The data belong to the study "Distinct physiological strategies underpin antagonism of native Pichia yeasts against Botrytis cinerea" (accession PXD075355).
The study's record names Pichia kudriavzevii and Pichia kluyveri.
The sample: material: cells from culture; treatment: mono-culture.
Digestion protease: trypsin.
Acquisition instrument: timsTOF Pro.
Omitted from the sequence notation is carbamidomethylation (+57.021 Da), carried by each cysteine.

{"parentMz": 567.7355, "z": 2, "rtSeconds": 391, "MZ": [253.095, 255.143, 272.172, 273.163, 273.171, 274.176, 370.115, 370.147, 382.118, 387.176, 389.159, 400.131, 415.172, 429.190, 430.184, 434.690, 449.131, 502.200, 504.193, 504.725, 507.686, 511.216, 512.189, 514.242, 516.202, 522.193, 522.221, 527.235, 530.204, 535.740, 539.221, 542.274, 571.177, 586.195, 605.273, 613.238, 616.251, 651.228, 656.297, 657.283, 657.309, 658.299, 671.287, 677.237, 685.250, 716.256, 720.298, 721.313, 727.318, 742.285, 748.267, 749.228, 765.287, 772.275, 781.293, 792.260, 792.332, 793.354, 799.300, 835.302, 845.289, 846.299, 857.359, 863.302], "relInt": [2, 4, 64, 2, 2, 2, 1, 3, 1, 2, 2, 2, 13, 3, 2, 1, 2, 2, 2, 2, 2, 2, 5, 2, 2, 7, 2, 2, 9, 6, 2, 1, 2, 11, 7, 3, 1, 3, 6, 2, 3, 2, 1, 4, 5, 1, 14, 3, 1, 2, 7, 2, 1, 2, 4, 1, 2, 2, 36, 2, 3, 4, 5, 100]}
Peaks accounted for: y2 +PR (272.172); y5 +M(ox)AD (605.273); y6 +D (720.298); y7 +H (857.359); y7(2+) (429.190); y9(2+) +GY (539.221); b4 (415.172); b5 +D (530.204); b6 +M(ox) (677.237); b7 +A (748.267); b8 +D (863.302); y2-NH3 (255.143); y6-CH4SO (656.297); y8-NH3(2+) (502.200); b5-H2O (512.189); b6-CH4SO (613.238); b8-CH4SO (799.300); b8-H2O (845.289); a4 (387.176); a8 (835.302); parent-CH4SO(2+) (535.740); int. HD (253.095); int. HDM(ox) (400.131); b8-H2O isotope (846.299)
Rank 1: GGYHDM(ox)ADPR (prob. 0.99)
PTMs: oxidation on M6
Elemental formula: C46H67N15O17S
Mass error: +0.4 ppm
Matched intensity: 77%
Backbone bonds with an ion: 7 of 9
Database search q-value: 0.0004
Source protein: Crh-like protein (DAPK24_041330, A0AAV5R867)
Protein positions: 152-161
Protein's organism: Pichia kluyveri
Precursor neutral mass: 1133.456 Da
Residues whose order the peaks leave open: G2-Y3, P9-R10